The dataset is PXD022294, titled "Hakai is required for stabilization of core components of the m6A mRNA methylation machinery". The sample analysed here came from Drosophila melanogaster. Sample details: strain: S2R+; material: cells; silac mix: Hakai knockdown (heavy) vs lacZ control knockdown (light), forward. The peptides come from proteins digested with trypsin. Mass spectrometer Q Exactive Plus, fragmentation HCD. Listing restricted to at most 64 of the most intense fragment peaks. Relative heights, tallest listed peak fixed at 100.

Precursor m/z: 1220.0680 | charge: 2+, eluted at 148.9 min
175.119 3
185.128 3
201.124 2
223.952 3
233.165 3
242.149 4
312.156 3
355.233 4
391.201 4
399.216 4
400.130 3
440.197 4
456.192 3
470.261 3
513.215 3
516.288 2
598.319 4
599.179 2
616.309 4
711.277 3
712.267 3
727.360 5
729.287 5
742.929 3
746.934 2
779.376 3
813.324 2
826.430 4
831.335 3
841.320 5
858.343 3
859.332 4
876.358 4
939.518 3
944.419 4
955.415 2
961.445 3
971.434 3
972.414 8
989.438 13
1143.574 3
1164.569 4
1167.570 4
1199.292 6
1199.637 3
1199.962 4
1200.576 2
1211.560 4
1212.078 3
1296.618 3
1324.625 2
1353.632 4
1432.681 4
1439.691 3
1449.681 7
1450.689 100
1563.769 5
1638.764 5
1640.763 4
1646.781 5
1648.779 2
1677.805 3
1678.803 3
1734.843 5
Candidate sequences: {"FLSEC[+125.0477]GNIPGEC[+125.0477]IVEQDIGR[+10.0083]": "99%"}
Modifications: N-ethylmaleimide on C5, N-ethylmaleimide on C12 and a heavy SILAC label on R20
Calculated monoisotopic mass: 2438.1122 Da
Precursor error: +3.8 ppm
Explained intensity: 64%
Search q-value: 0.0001
From protein: Nedd8-activating enzyme E1 regulatory subunit (APP-BP1, Q9VTE9)
Organism: Drosophila melanogaster
Precursor neutral mass: 2438.121 Da
Stretches of unproven order: F1-C5
Fragment ions: y1 (185.128), y2 (242.149), y3 (355.233), y4 (470.261), y5 (598.319), y6 (727.360), y7 (826.430), y8 (939.518), y9 (1167.570), y10 (1296.618), y11 (1353.632), y12 (1450.689), y13 (1563.769), y14 (1677.805), y15 (1734.843), b7 (876.358), b8 (989.438), y12-18 (1432.681), b7-18 (858.343), b7-17 (859.332), b8-18 (971.434), b8-17 (972.414), a2 (233.165), a8 (961.445), prec-17^2+ (1211.560), LS internal (201.124), C[+125.0477]GN internal (400.130), C[+125.0477]GNI internal (513.215), y14 M+1 (1678.803)